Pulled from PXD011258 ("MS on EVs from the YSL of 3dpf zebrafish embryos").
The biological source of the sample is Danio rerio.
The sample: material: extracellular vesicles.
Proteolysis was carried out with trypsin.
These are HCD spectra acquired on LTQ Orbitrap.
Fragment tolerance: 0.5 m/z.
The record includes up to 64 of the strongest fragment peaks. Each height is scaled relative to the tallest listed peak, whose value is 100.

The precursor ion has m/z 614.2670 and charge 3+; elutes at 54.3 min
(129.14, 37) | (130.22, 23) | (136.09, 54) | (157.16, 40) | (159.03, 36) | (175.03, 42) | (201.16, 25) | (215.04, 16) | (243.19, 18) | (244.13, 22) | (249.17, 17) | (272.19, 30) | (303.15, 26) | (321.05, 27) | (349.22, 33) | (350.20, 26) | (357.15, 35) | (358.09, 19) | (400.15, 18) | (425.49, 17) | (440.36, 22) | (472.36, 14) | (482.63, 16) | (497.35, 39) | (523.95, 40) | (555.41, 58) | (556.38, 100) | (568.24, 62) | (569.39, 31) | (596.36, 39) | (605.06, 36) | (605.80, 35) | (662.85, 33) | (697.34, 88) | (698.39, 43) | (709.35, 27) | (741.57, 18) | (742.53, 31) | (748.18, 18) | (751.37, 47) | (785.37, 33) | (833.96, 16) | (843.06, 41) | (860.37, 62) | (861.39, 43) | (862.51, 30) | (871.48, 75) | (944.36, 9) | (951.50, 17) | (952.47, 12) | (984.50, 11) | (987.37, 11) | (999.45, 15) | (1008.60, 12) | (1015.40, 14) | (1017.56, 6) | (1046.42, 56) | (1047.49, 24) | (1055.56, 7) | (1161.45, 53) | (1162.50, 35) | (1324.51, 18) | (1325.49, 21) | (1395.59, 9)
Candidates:
1) VGDSSAYDWYEAGHQR, confident, 99%
PTMs: none | Formula: C80H109N23O28 | Calculated monoisotopic mass: 1839.7812 Da | Mass error: -1.1 ppm | Measured neutral mass: 1839.779 Da
Peak identities: 175.03: y1; 303.15: y2; 440.36: y3; 497.35: y4; 249.17: y4^2; 568.24: y5; 697.34: y6; 349.22: y6^2; 860.37: y7; 1046.42: y8; 523.95: y8^2; 1161.45: y9; 1324.51: y10; 662.85: y10^2; 1395.59: y11; 785.37: y13^2; 843.06: y14^2; 871.48: y15^2; 272.19: b3; 129.14: a2; 244.13: a3; 157.16: b2 or y1-H2O; 482.63: b9-H2O^2 or b9-NH3^2; 833.96: b15^2 or y14-H2O^2; 136.09: Imm-Y; 159.03: Imm-W; 569.39: y5 isotope; 861.39: y7 isotope; 1047.49: y8 isotope; 1162.50: y9 isotope